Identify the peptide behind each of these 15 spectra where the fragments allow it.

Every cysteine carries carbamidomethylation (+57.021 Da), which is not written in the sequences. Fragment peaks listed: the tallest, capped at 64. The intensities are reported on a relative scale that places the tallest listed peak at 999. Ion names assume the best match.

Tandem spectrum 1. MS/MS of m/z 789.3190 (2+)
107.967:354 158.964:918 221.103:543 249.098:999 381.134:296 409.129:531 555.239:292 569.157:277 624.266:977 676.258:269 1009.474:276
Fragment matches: y9 (1009.474), b2 (249.098), b3 (409.129), b4 (569.157), a2 (221.103), a3 (381.134)
Plausible peptides:
1) [-17.0265]-QHCCPAGYTCNVK (prob. 90%)
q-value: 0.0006; Taxon: Rattus norvegicus; Observed mass: 1576.623 Da; Order not fixed by the main ion series: Q1-H2, P5-K13

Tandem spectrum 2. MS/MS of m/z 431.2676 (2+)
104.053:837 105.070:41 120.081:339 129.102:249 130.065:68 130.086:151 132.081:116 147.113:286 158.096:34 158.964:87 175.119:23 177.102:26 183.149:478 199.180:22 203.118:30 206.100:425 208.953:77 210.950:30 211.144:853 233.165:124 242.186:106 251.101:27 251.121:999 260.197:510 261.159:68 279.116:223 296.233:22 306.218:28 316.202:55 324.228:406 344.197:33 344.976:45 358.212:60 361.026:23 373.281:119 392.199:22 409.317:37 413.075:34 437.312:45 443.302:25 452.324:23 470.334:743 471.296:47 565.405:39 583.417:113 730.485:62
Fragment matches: y1 (147.113), y2 (260.197), y3 (373.281), y4 (470.334), y5 (583.417), y6 (730.485), b2 (279.116), b3 (392.199), y1-H2O (129.102), y1-NH3 (130.086), y2-H2O (242.186), y4-H2O (452.324), a2 (251.121), int. IP-CO (183.149), int. IP (211.144), int. FI-CO (233.165), int. FI (261.159), int. IPL (324.228), int. FIP (358.212), int. IPLL (437.312), int. FIPL (471.296), M immonium (104.053), F immonium (120.081)
Plausible peptides:
1) MFIPLLK (prob. 99%)
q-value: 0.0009; Taxon: Rattus norvegicus; Observed mass: 860.521 Da; Order not fixed by the main ion series: none

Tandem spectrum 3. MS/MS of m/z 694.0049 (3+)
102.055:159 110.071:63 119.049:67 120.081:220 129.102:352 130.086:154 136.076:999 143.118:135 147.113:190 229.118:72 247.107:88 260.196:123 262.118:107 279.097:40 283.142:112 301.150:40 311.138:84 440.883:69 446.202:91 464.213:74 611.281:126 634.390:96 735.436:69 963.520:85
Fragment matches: y1 (147.113), y2 (260.196), y5 (634.390), y6 (735.436), y9 (963.520), b3 (301.150), b4 (464.213), b5 (611.281), y1-H2O (129.102), y1-NH3 (130.086), b3-H2O (283.142), b4-H2O (446.202), int. VE (229.118), int. FN (262.118), int. YD (279.097), int. YF (311.138), E immonium (102.055), F immonium (120.081), Y immonium (136.076)
Plausible peptides:
1) DGKYFVEYDGGNTFNILK (prob. 90%)
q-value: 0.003; Taxon: Rattus norvegicus; Observed mass: 2078.993 Da; Order not fixed by the main ion series: D1-K3, V6-D9, G10-N12, F14-I16

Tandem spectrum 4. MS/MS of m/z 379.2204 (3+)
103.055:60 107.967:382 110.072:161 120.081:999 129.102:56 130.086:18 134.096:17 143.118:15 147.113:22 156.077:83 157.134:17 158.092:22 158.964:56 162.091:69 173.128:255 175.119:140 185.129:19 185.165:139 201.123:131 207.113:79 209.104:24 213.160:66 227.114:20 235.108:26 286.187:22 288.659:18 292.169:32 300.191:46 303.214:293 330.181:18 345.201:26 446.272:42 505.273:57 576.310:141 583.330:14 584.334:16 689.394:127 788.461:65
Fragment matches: y1 (175.119), y2 (303.214), y5 (689.394), y5²⁺ (345.201), b2 (201.123), b3 (300.191), y1-NH3 (158.092), y2-NH3 (286.187), a2 (173.128), int. IV-CO (185.165), int. IV (213.160), F immonium (120.081)
Plausible peptides:
1) SIVFEKEKR (prob. 99%)
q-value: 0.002; Taxon: Rattus norvegicus; Observed mass: 1134.639 Da; Order not fixed by the main ion series: S1-I2, E5-E7

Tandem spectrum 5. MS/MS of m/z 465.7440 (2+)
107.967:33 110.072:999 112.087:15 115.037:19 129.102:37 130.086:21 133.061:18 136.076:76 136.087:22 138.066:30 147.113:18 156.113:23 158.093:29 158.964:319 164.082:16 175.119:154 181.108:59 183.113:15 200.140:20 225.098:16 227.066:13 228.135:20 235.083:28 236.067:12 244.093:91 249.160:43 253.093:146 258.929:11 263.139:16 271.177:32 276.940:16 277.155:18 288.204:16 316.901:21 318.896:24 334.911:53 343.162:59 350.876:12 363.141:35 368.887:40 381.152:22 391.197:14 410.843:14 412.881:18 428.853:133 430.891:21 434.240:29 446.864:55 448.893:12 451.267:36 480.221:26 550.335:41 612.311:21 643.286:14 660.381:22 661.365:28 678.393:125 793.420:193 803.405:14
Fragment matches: y1 (175.119), y2 (288.204), y3 (451.267), y4 (550.335), y5 (678.393), y6 (793.420), b2 (253.093), b3 (381.152), b4 (480.221), b5 (643.286), y1-NH3 (158.093), y2-NH3 (271.177), y3-NH3 (434.240), y5-NH3 (661.365), b2-H2O (235.083), b3-H2O (363.141), a2 (225.098), int. QV-CO (200.140), int. QV (228.135), int. DQ (244.093), int. YI-CO (249.160), int. VY (263.139), int. YI (277.155), int. DQV (343.162), int. QVY (391.197), H immonium (110.072), R-NH3 immonium (112.087), Y immonium (136.076)
Plausible peptides:
1) HDQVYIR (prob. 99%)
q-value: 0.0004; Observed mass: 929.473 Da; Order not fixed by the main ion series: none

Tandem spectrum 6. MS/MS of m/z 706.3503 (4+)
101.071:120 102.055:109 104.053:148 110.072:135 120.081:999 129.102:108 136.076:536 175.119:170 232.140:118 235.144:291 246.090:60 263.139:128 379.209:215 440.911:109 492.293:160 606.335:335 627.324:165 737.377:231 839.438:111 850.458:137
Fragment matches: y1 (175.119), y2 (232.140), y3 (379.209), y4 (492.293), y5 (606.335), y6 (737.377), y7 (850.458), b2 (263.139), a2 (235.144), int. MN (246.090), Q immonium (101.071), E immonium (102.055), M immonium (104.053), H immonium (110.072), F immonium (120.081), Y immonium (136.076)
Plausible peptides:
1) YVM[+15.9949]FHLVNFKDGETFQLMNLFGR (prob. 90%)
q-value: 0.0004; Taxon: Rattus norvegicus; Observed mass: 2821.372 Da; Order not fixed by the main ion series: Y1-V2, M3-Q16

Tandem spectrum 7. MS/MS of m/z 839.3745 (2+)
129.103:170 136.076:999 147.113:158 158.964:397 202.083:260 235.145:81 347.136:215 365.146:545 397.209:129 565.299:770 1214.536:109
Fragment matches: y1 (147.113), y3 (397.209), y5 (565.299), y11 (1214.536), b2 (202.083), b3 (365.146), y1-H2O (129.103), b3-H2O (347.136), Y immonium (136.076)
Plausible peptides:
1) NSYVAGQYDDPASYK (prob. 90%)
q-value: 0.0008; Taxon: Rattus norvegicus; Observed mass: 1676.734 Da; Order not fixed by the main ion series: N1-S2, A5-D10, P11-A12, S13-Y14

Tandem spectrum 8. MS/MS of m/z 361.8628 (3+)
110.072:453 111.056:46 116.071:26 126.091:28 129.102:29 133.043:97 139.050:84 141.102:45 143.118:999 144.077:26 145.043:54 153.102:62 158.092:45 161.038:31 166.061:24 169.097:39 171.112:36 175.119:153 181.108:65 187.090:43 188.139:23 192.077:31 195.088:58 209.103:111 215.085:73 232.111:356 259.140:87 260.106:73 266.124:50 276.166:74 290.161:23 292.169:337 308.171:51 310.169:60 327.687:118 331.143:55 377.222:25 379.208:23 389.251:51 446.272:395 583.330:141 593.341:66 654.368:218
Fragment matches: y5 (583.330), y5²⁺ (292.169), y6 (654.368), y6²⁺ (327.687), a1 (133.043)
Plausible peptides:
1) CLRAQNPPK (prob. 75%)
Observed mass: 1082.567 Da

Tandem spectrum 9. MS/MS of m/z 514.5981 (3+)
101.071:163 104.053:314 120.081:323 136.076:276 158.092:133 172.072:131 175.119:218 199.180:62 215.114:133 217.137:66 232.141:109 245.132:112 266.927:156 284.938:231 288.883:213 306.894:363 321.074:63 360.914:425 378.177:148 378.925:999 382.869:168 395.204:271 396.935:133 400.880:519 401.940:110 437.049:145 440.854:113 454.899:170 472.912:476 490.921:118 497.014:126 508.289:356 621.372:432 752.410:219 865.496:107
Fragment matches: y1 (175.119), y2 (232.141), y3 (395.204), y4 (508.289), y5 (621.372), y6 (752.410), y7 (865.496), b2 (172.072), y1-NH3 (158.092), y2-NH3 (215.114), y3-NH3 (378.177), Q immonium (101.071), M immonium (104.053), F immonium (120.081), Y immonium (136.076)
Plausible peptides:
1) NGETFQLMLLYGR (prob. 99%)
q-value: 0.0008; Taxon: Rattus norvegicus; Observed mass: 1540.772 Da; Order not fixed by the main ion series: N1-G2, E3-Q6

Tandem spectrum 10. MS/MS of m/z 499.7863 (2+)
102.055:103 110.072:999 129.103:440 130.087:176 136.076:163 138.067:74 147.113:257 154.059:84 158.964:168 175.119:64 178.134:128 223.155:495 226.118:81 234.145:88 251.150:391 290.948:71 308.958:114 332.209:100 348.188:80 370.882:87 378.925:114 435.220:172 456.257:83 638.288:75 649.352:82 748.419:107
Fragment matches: y1 (147.113), y2 (234.145), y3 (348.188), y4 (435.220), y6 (649.352), y7 (748.419), b2 (251.150), y1-H2O (129.103), y1-NH3 (130.087), b3-H2O (332.209), a2 (223.155), H immonium (110.072)
Plausible peptides:
1) HLVTLSNSK (prob. 99%)
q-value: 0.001; Observed mass: 997.558 Da; Order not fixed by the main ion series: H1-L2, T4-L5

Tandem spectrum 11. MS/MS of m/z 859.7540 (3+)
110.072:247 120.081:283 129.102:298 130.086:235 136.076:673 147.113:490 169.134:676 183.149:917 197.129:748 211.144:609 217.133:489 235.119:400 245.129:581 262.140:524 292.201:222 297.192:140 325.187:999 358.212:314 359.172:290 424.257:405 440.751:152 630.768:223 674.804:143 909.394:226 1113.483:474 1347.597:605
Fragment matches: y1 (147.113), y2 (262.140), y8 (909.394), y10 (1113.483), y12 (1347.597), b2 (197.129), b4 (424.257), y1-H2O (129.102), y1-NH3 (130.086), b3-H2O (292.201), a2 (169.134), int. PL-CO (183.149), int. PL (211.144), int. PF-CO (217.133), int. PH (235.119), int. PF (245.129), int. PLN (325.187), int. PFL (358.212), int. NPF (359.172), H immonium (110.072), F immonium (120.081), Y immonium (136.076)
Plausible peptides:
1) VPLNPFLANTYPHGFVDCSSVDK (prob. 90%)
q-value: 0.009; Taxon: Rattus norvegicus; Observed mass: 2576.240 Da; Order not fixed by the main ion series: V1-P2, L3-N4, P5-Y11, P12-H13, G14-F15, V16-V21

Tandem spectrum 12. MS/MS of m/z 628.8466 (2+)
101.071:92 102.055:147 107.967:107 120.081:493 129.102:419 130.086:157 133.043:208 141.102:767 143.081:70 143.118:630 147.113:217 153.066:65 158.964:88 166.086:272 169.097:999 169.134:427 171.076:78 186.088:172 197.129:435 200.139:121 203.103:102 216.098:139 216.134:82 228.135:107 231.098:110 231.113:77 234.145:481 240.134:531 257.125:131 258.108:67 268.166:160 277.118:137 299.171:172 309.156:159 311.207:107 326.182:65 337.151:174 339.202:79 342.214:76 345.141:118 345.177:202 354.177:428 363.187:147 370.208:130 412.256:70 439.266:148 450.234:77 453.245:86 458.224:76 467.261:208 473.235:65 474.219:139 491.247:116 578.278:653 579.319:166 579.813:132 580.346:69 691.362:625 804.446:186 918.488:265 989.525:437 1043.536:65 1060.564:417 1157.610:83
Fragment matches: y1 (147.113), y2 (234.145), y3 (363.187), y4 (491.247), y5 (578.278), y6 (691.362), y7 (804.446), y8 (918.488), y9 (989.525), y10 (1060.564), y11 (1157.610), b2 (197.129), b3 (268.166), b4 (339.202), b5 (453.245), y1-H2O (129.102), y1-NH3 (130.086), y2-H2O (216.134), y3-H2O (345.177), y4-H2O (473.235), y4-NH3 (474.219), y10-NH3 (1043.536), a2 (169.134), a4 (311.207), int. PA-CO (141.102), int. AA (143.081), int. PA (169.097), int. AN (186.088), int. NI-CO (200.139), int. SQ (216.098), int. NI (228.135), int. PAA (240.134), int. AAN (257.125), int. QE (258.108), int. ANI (299.171), int. SQE (345.141), int. PAAN (354.177), int. AANI (370.208), int. ANIL (412.256), int. LSQE (458.224), int. PAANI (467.261), int. PAANIL (580.346), Q immonium (101.071), E immonium (102.055)
Plausible peptides:
1) VPAANILSQESK (prob. 99%)
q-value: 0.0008; Taxon: Rattus norvegicus; Observed mass: 1255.679 Da; Order not fixed by the main ion series: none

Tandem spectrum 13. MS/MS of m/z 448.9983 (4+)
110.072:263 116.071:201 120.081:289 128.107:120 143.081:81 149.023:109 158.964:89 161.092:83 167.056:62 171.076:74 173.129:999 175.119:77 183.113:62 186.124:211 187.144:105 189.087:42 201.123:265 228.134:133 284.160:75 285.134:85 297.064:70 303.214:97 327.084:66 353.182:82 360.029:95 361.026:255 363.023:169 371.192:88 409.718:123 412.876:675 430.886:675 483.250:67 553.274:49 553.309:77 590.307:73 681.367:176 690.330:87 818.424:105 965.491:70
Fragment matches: y2 (303.214), y4 (553.309), y5 (681.367), y6 (818.424), y6²⁺ (409.718), y7 (965.491), y7²⁺ (483.250), b2 (201.123), b2-H2O (183.113), b4-H2O (371.192), a2 (173.129), int. ST-CO (161.092), int. ST-H2O (171.076), int. ST (189.087), int. IN (228.134), int. FH (285.134), H immonium (110.072), F immonium (120.081)
Plausible peptides:
1) SISTIINVFHQYSRK (prob. 90%)
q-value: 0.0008; Taxon: Rattus norvegicus; Observed mass: 1791.964 Da; Order not fixed by the main ion series: S1-I2, S3-V8, Y12-S13, R14-K15

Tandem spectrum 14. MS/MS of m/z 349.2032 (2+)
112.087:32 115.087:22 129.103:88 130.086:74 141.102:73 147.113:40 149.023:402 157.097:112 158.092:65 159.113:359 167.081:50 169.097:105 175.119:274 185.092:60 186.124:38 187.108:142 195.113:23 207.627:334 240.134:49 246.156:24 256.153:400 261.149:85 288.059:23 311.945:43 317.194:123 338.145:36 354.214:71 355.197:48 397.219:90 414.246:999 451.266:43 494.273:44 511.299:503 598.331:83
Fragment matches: y1 (175.119), y2 (246.156), y3 (317.194), y4 (414.246), y4²⁺ (207.627), y5 (511.299), y5²⁺ (256.153), y6 (598.331), b2 (187.108), y1-NH3 (158.092), y4-NH3 (397.219), y5-NH3 (494.273), b2-H2O (169.097), a2 (159.113), int. SP-CO (157.097), int. SP-H2O (167.081), int. SP (185.092), int. PP (195.113), int. PAA (240.134), R-NH3 immonium (112.087)
Plausible peptides:
1) VSPPAAR (prob. 99%)
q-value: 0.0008; Taxon: Rattus norvegicus; Observed mass: 696.392 Da; Order not fixed by the main ion series: none

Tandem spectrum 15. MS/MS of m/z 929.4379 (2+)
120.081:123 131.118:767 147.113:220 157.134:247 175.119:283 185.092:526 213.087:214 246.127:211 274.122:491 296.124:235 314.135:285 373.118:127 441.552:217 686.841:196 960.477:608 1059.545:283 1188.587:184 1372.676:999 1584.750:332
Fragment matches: y1 (175.119), y8 (960.477), y9 (1059.545), y10 (1188.587), y12 (1372.676), y12²⁺ (686.841), y14 (1584.750), b2 (274.122), a2 (246.127), int. PS (185.092), int. PD (213.087), int. PSE-H2O (296.124), int. PSE (314.135), int. CPD (373.118), F immonium (120.081)
Plausible peptides:
1) ICPDPSEVSSFSYLTR (prob. 90%)
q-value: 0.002; Observed mass: 1856.861 Da; Order not fixed by the main ion series: I1-C2, P3-D4, P5-S6, S9-T15

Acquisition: Sample origin: Rattus norvegicus. Scent marks, urine or clitoral gland extracts diluted in 25 mM ammonium bicarbonate, in-solution trypsin digestion; nanoLC C18 (50 cm) 3-40% acetonitrile gradient, Q Exactive or Q Exactive HF, DDA top-10 HCD, label-free quantification. Cleaved with trypsin.